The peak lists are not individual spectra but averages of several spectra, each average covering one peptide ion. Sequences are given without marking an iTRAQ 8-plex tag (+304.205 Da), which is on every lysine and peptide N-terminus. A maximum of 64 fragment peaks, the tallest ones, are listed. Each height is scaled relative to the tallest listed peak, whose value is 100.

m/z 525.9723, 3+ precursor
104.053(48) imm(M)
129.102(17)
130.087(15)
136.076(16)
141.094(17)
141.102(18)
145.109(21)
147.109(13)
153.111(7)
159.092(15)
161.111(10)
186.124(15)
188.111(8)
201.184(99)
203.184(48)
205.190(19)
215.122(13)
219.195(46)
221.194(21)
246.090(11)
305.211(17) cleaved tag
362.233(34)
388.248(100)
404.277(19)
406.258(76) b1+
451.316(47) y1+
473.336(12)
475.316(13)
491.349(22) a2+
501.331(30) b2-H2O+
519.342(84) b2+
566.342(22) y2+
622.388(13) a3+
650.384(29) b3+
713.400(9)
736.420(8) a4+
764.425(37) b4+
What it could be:
1) TLMNVFDK (prob. 99%)
Monoisotopic mass: 1574.8952 Da | Bonds covered: 6 of 7

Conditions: Sample: Arabidopsis thaliana. Precursors were fragmented using HCD.